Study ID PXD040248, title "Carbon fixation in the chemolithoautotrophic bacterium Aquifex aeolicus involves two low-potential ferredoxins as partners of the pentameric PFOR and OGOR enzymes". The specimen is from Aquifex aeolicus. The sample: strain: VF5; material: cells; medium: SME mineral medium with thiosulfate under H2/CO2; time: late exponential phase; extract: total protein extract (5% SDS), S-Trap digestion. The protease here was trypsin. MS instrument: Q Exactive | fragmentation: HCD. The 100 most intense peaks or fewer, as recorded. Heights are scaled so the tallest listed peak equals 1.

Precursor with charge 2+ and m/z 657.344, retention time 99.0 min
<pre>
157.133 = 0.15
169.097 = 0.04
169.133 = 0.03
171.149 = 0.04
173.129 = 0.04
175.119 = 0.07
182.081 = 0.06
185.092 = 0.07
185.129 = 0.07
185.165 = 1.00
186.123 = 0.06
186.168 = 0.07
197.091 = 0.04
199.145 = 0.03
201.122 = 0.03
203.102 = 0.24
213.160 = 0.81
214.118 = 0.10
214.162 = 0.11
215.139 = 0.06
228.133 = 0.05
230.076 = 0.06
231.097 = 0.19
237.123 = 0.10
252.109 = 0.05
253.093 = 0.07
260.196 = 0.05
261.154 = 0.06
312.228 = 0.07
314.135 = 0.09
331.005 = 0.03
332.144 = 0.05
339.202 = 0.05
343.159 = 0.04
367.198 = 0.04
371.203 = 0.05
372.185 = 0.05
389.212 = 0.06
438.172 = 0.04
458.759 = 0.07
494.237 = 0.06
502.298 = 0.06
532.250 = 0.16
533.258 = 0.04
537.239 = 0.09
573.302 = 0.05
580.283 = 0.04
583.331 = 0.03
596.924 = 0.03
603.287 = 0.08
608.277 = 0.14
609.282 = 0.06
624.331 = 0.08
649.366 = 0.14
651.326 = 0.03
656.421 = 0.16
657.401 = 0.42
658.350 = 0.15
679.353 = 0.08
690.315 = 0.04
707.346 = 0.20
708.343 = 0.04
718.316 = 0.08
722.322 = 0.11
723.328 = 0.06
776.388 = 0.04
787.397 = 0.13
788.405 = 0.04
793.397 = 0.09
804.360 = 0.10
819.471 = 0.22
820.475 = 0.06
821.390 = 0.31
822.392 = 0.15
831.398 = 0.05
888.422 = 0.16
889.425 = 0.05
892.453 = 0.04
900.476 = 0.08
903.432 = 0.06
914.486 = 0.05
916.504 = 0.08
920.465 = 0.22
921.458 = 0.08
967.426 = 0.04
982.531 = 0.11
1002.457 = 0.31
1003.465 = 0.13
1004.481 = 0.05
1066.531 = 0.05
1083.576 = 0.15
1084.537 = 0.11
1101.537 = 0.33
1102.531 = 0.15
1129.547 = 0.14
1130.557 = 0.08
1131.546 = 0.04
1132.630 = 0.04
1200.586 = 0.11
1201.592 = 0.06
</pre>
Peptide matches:
- TETYGLFLQNK | 90%
Mods: none
Chemical formula: C60H92N14O19
Calculated monoisotopic mass: 1312.6663 Da
Matched intensity: 14%
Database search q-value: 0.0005
From protein: Metallo-beta-lactamase domain-containing protein (aq_1625, O67548)
Location: 142-152
Neutral mass: 1312.673 Da
Annotation: a2 203.102, b2 231.097, y2 261.154, b3-H2O 314.135, b3 332.144, y3-H2O 371.203, y3-NH3 372.185, y3 389.212, y4 502.298, y5 649.366, y7 819.471, y7 isotope 820.475, y8 982.531, y9 1083.576